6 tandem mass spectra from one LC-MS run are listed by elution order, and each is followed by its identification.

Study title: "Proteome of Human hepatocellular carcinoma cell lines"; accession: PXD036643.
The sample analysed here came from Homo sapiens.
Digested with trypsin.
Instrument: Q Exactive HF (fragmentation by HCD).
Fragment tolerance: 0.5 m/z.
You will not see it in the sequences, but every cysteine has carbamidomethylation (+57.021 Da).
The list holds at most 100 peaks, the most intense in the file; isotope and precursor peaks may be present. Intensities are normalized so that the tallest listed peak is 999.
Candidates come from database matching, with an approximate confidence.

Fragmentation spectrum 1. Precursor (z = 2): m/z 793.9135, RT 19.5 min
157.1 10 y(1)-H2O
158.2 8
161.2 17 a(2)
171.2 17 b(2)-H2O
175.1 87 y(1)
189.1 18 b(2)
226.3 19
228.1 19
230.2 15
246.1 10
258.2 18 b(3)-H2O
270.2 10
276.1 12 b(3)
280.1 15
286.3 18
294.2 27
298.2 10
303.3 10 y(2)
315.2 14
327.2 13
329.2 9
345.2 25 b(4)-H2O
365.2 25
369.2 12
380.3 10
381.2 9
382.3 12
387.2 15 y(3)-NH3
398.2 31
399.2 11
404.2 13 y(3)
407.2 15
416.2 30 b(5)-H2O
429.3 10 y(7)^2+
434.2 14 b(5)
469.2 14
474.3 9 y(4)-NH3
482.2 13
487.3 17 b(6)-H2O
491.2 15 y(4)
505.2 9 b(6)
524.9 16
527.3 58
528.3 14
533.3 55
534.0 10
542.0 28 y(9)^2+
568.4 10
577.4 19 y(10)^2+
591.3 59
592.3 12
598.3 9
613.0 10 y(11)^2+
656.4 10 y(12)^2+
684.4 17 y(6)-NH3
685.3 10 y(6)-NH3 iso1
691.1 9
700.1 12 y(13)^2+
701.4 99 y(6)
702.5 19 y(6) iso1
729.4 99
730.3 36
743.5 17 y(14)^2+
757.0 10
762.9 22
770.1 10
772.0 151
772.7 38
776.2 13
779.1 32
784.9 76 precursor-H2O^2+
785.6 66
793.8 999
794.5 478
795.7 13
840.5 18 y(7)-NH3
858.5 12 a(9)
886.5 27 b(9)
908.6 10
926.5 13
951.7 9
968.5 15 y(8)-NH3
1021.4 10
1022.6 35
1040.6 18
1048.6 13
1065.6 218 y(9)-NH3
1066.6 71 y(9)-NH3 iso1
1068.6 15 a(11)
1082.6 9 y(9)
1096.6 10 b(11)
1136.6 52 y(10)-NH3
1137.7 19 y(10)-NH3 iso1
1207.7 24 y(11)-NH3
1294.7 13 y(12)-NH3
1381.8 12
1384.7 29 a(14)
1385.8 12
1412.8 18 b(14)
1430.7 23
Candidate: TSSSAAPQRPISTQR
Probability: 99%

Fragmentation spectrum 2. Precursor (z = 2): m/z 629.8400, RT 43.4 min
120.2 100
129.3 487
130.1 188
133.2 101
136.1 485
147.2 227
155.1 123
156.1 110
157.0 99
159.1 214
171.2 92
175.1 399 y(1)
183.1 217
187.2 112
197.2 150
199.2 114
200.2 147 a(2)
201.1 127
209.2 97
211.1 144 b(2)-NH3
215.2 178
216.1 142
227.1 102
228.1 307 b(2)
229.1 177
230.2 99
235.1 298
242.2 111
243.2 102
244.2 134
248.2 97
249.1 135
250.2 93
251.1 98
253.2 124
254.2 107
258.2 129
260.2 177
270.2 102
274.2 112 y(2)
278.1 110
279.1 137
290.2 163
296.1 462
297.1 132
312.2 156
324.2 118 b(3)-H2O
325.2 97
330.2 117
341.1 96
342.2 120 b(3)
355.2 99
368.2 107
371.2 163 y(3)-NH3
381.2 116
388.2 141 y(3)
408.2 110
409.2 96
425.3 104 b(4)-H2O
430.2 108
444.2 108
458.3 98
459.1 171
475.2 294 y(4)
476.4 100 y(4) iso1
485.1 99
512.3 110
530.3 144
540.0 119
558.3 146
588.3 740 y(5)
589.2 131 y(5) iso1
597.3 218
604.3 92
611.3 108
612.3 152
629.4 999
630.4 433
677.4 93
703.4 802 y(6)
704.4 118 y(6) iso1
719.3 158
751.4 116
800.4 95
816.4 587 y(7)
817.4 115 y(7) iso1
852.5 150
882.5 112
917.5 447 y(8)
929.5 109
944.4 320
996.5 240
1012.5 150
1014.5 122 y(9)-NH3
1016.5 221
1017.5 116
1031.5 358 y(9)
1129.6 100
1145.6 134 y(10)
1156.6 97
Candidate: LNNTLDLSNVR
Probability: 99%

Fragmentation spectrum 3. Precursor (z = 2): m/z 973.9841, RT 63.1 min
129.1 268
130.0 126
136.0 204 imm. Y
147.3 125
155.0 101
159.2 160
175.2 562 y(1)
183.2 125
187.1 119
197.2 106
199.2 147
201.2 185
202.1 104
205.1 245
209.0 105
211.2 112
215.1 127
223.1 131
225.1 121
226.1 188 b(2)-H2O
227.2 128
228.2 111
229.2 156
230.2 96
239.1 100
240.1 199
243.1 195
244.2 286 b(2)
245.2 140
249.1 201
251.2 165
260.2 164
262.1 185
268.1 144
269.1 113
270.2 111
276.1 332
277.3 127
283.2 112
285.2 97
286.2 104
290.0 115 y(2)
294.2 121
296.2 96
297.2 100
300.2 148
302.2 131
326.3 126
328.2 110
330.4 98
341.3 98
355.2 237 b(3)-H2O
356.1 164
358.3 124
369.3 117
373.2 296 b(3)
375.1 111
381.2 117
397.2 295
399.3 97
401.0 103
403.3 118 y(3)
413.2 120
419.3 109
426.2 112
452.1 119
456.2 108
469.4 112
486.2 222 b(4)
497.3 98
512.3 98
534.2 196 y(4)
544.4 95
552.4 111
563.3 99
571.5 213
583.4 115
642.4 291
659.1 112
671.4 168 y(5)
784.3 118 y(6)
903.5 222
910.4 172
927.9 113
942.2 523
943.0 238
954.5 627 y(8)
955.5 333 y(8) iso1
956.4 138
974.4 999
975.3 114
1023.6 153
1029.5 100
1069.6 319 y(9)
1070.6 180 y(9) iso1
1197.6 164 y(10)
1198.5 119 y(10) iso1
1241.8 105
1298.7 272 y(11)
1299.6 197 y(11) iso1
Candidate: DKELYTQN(+0.98)GILHMLDR
Probability: 95%

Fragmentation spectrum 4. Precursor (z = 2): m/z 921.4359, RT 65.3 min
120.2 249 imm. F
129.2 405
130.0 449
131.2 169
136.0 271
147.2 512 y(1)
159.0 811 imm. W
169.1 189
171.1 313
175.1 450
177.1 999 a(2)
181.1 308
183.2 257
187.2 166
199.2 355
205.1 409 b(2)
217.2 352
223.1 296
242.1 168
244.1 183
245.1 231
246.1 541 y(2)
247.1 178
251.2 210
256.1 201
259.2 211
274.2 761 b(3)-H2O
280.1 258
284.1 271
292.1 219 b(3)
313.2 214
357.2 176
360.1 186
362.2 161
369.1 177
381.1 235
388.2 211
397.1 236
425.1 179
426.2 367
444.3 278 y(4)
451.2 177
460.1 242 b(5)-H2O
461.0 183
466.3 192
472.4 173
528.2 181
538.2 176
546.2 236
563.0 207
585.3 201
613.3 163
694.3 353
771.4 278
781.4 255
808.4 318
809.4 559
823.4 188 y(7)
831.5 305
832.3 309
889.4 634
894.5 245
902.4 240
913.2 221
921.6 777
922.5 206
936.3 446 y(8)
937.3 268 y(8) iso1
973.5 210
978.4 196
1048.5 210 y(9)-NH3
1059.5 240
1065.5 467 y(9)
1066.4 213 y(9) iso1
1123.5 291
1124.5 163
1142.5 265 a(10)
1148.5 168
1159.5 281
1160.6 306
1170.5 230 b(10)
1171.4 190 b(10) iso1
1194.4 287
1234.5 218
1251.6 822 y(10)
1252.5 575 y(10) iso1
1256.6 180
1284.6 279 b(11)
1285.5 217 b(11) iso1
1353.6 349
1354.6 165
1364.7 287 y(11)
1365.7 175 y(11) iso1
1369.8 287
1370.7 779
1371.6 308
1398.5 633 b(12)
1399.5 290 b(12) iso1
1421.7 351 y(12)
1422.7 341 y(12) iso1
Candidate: GFSEGLWEIENNPTVK with a sodium ion in place of a proton (+21.982 Da) (unlocalised)
Probability: 90%

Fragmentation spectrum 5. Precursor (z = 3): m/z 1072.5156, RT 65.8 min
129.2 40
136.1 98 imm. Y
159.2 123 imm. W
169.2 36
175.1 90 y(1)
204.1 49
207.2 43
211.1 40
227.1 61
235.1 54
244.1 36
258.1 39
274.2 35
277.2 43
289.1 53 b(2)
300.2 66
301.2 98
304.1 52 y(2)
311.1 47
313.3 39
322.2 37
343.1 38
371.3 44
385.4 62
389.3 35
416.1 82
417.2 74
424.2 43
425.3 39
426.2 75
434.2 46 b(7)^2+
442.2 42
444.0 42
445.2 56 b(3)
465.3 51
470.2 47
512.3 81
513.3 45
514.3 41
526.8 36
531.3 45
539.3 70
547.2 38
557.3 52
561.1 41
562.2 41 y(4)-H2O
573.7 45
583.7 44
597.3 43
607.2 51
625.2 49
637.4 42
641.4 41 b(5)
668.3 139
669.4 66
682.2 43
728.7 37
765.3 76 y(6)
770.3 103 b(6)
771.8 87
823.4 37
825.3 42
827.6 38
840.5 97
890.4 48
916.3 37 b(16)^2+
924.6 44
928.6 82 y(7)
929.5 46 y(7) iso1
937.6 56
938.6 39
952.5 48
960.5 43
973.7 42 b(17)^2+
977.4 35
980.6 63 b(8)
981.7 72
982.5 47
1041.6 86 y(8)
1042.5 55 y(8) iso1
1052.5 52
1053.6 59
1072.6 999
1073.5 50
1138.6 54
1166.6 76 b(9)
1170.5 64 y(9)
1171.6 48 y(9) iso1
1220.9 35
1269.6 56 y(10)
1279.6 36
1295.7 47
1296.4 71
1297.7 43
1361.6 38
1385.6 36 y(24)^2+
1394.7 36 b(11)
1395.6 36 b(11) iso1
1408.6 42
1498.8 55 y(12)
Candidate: CQRPVEPLWVEGAGHNDVELYGQYLER at M+1
Probability: 98%

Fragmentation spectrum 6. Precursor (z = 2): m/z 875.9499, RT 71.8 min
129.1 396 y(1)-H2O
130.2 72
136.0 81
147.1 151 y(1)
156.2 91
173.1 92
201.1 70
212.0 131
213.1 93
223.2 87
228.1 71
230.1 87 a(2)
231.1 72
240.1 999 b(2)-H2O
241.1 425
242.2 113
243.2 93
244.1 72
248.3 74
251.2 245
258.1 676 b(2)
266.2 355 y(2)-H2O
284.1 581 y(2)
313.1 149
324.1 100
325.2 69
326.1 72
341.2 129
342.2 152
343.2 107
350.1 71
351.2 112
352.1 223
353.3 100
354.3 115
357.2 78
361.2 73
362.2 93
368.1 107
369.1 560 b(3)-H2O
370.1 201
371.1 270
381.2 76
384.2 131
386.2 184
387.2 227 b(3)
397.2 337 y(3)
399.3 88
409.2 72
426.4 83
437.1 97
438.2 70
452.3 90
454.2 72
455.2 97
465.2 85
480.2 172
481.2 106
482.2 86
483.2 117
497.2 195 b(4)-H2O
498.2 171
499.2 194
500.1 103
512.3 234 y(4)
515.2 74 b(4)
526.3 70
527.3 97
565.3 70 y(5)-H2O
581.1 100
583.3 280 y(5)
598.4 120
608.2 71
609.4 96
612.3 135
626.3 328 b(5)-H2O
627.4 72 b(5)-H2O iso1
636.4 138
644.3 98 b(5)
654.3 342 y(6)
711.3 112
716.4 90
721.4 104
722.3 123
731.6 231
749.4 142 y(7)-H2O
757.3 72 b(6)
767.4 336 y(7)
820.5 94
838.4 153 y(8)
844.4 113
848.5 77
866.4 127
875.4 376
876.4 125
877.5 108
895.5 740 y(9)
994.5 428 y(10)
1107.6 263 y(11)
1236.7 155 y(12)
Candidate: EQEQELVGALAADLHK
Probability: 99%